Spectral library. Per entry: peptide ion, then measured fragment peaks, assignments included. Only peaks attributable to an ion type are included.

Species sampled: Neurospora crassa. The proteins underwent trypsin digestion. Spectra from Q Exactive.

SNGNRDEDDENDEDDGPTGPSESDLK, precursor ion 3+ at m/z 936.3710
mz 102.056 abund 34 Imm-E
mz 129.102 abund 100 y1-18
mz 130.087 abund 44 y1-17
mz 147.113 abund 69 y1
mz 185.055 abund 11 b2-17
mz 202.083 abund 13 b2
mz 260.198 abund 48 y2
mz 462.258 abund 53 y4
mz 515.757 abund 21 y10^2
mz 591.298 abund 15 y5
mz 678.333 abund 13 y6
mz 773.328 abund 21 b7
mz 775.391 abund 76 y7
mz 832.411 abund 88 y8
mz 888.345 abund 15 b8
mz 1003.372 abund 42 b9
mz 1030.509 abund 43 y10
mz 1087.534 abund 35 y11
mz 1132.412 abund 14 b10
mz 1184.560 abund 16 y12-18
mz 1246.461 abund 13 b11
Reliability: confident, 99%